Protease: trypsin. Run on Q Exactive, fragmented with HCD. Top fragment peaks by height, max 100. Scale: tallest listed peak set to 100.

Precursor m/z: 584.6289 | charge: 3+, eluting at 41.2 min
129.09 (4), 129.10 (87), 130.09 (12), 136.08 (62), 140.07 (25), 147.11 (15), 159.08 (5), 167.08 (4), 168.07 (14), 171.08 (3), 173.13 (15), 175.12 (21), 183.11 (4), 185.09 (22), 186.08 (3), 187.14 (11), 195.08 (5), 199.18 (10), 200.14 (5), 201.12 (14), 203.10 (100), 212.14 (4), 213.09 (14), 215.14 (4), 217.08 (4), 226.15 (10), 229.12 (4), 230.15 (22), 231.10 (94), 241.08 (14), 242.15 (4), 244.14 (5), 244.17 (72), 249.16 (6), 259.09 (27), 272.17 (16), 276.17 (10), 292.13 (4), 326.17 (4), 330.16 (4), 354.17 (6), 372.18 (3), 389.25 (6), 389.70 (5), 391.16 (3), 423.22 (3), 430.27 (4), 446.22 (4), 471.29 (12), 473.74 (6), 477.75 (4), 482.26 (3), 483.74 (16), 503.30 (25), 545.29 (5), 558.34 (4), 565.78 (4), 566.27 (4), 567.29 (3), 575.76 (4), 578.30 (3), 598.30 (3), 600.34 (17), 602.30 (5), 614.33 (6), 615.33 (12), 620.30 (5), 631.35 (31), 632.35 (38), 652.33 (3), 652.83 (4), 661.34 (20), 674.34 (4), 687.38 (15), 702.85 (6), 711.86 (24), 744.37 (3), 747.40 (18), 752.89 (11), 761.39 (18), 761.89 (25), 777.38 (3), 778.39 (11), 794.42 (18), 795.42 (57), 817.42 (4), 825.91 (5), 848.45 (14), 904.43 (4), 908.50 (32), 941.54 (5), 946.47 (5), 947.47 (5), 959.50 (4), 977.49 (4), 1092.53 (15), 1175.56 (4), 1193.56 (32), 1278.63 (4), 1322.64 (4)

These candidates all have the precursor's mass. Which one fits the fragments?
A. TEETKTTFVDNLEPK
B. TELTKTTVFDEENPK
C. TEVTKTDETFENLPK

C fits best.

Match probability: 0.99
Labelled peaks:
147.11: y1
244.17: y2
471.29: y4
600.34: y5
747.40: y6
848.45: y7
977.49: y8
1092.53: y9
1193.56: y10
661.34: y11++
711.86: y12++
761.39: y13++
825.91: y14++
231.10: b2
330.16: b3
904.43: b8
129.10: y1-H2O
130.09: y1-NH3
226.15: y2-H2O
959.50: y8-H2O
1175.56: y10-H2O
652.33: y11-H2O++
652.83: y11-NH3++
702.85: y12-H2O++
752.89: y13-NH3++
213.09: b2-H2O
203.10: a2
391.16: internal-FEN
446.22: internal-TKTD
761.89: y13++ isotope